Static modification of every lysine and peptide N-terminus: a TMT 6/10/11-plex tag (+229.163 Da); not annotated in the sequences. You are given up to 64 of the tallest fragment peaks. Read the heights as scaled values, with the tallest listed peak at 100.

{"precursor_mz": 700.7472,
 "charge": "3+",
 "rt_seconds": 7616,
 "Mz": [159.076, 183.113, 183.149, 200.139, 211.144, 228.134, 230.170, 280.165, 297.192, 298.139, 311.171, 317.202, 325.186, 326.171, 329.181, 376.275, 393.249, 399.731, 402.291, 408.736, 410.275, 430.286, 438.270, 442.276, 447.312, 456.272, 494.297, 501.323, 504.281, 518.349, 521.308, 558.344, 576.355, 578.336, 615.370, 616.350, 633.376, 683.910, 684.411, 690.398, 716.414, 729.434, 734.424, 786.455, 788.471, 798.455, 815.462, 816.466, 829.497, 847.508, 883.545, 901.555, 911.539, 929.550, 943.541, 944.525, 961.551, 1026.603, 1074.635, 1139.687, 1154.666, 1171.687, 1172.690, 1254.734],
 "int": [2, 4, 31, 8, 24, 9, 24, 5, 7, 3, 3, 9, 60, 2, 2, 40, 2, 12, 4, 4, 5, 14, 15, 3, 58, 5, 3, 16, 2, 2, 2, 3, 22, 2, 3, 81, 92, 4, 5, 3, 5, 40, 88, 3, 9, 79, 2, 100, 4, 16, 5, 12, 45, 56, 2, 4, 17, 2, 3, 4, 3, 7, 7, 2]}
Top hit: SIADLSLPLNLTGEAK [0.99]
Mods: only the fixed ones
Calculated monoisotopic mass: 2099.2244 Da
Matched intensity: 92%
Backbone bonds with an ion: 15 of 15
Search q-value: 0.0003
Species: Drosophila melanogaster
Neutral mass: 2099.220 Da
Order not fixed by the main ion series: none
Ions assigned: 159.076 (internal-TG), 183.149 (internal-LP-CO), 200.139 (internal-LN-CO), 211.144 (internal-LP), 228.134 (internal-LN), 230.170 (intact tag), 280.165 (y3-NH3++), 311.171 (internal-NLT-H2O), 317.202 (b1), 325.186 (internal-PLN), 329.181 (internal-NLT), 376.275 (y1), 402.291 (a2), 430.286 (b2), 438.270 (internal-LPLN), 447.312 (y2), 501.323 (b3), 558.344 (y3-H2O), 576.355 (y3), 615.370 (y4-H2O), 616.350 (b4), 633.376 (y4), 716.414 (y5-H2O), 729.434 (b5), 734.424 (y5), 788.471 (a6), 798.455 (b6-H2O), 816.466 (b6), 829.497 (y6-H2O), 847.508 (y6), 901.555 (a7), 911.539 (b7-H2O), 929.550 (b7), 943.541 (y7-H2O), 944.525 (y7-NH3), 961.551 (y7), 1026.603 (b8), 1074.635 (y8), 1139.687 (b9), 1154.666 (y9-NH3), 1171.687 (y9), 1172.690 (y9 iso1)

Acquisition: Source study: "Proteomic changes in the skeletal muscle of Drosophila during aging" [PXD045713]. Sample species: Drosophila melanogaster. Experimental condition: run type: fraction series; strain: w1118; material: thorax (skeletal muscle), male; mixed conditions: age 1 week and 8 weeks; fraction: 4. Cleavage enzyme: trypsin. Data were collected with HCD fragmentation on Orbitrap Fusion.